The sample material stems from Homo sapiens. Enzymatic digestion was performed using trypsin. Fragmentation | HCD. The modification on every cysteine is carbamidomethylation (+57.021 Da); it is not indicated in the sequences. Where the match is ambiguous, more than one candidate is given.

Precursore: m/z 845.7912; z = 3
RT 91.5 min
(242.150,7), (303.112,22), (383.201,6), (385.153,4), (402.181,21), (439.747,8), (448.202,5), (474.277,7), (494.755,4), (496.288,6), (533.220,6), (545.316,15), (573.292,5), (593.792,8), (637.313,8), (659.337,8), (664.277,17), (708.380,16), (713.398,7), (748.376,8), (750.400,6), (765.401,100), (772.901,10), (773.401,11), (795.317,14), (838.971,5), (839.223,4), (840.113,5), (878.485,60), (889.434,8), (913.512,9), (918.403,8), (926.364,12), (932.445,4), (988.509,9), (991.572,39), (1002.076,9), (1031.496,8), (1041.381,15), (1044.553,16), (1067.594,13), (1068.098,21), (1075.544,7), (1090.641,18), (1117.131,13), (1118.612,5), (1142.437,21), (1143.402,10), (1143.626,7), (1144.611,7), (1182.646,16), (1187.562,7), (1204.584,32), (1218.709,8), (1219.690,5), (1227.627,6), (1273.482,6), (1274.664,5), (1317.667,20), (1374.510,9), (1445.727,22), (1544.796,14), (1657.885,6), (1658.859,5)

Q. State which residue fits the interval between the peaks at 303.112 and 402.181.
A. Subtraction gives 99.069, which matches the residue mass of valine (V) (99.068).

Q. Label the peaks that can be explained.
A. {"y4": 474.277, "y5": 545.316, "y6": 708.380, "y7": 765.401, "y7(2+)": 383.201, "y8": 878.485, "y8(2+)": 439.747, "y9": 991.572, "y9(2+)": 496.288, "y10": 1090.641, "y18(2+)": 1002.076, "y19(2+)": 1067.594, "y20(2+)": 1117.131, "y21(2+)": 1182.646, "b2": 303.112, "b3": 402.181, "b4": 533.220, "b7": 889.434, "b8": 988.509, "b8(2+)": 494.755, "b9": 1075.544, "b10": 1204.584, "b11": 1317.667, "b11(2+)": 659.337, "b12": 1445.727, "b13": 1544.796, "b13(2+)": 772.901, "b14": 1657.885, "y7-NH3": 748.376, "b3-NH3": 385.153, "b10-NH3": 1187.562, "b10-H2O(2+)": 593.792, "precursor-NH3(3+)": 840.113, "internal LQ": 242.150, "b13(2+) M+1": 773.401, "y19(2+) M+1": 1068.098}

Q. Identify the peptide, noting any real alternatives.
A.
  (carb)-QMVMSLRVSELQVLLGYAGRNK [0.99]

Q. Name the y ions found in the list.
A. y4, y5, y6, y7, y8, y9, y10, y18, y19, y20 and y21.

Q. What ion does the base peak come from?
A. The ion y7 gives the peak at m/z 765.401; it corresponds to the last 7 residues (GYAGRNK), charge 1+.